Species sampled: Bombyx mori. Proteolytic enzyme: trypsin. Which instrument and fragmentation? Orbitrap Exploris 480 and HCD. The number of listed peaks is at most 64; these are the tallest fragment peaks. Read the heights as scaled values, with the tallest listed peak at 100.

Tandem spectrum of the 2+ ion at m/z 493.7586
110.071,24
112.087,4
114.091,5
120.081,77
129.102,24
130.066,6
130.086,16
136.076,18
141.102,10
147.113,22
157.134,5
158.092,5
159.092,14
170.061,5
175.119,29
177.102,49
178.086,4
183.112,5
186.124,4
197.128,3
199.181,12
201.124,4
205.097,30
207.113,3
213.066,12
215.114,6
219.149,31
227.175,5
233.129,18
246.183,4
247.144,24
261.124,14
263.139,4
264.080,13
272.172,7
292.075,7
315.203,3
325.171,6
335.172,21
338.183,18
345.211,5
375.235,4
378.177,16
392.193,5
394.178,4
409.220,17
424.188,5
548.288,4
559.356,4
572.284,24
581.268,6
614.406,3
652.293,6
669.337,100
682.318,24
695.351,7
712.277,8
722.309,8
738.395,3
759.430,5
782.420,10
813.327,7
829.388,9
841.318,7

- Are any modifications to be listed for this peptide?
  Modifications to report: none.

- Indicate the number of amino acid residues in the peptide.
  Length: 8 residues.

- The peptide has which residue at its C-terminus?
  Residue: arginine (R).

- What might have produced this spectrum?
  GFLPYYAR (confidence 99%)

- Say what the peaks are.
  669.337 → y5
120.081 → immonium F
177.102 → a2
205.097 → b2
175.119 → y1
572.284 → y4
335.172 → y5(2+)
136.076 → immonium Y
233.129 → PY-CO internal
409.220 → y3
261.124 → PY internal
782.420 → y6
392.193 → y3-NH3
158.092 → y1-NH3
424.188 → PYY internal
112.087 → immonium R-NH3

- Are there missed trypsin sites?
  Missed sites: 0.

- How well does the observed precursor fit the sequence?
  Calculated m/z: 493.7584; error: +0.5 ppm.

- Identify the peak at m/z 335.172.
  That peak, m/z 335.172, is y5(2+): the last 5 residues (PYYAR), charge 2+.